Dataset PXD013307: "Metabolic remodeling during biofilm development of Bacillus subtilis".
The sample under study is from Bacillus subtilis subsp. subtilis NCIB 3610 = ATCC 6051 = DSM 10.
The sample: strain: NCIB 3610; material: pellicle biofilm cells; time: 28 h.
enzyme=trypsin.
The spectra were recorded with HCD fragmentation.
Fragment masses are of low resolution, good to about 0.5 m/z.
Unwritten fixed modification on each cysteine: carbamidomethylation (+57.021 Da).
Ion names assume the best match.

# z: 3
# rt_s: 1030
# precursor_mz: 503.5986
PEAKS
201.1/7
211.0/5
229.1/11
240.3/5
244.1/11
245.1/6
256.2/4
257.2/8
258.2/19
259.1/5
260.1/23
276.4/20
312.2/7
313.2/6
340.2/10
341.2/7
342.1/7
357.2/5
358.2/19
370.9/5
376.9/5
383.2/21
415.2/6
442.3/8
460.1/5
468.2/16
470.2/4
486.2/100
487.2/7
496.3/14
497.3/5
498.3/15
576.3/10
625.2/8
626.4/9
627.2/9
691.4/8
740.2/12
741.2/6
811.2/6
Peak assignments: 312.2: y2, 383.2: y3, 496.3: y4, 625.2: y5, 740.2: y6, 811.2: y7, 576.3: y10^2+, 627.2: y11^2+, 257.2: b2, 358.2: b3, 340.2: b3-18, 498.3: b9-18^2+, 229.1: a2, 497.3: y4 iso1, 741.2: y6 iso1
Proposed peptide: KKTPNEADEIAHR (firm, 99%)
Molecular formula: C63H105N21O22
Share of listed intensity explained: 35%
Backbone bonds with an ion: 8 of 12
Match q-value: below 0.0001
Protein: DEAD-box ATP-dependent RNA helicase CshB (cshB, P54475)
Location: 390-402
Taxon: Bacillus subtilis
Residues whose order the peaks leave open: P4-E6, H12-R13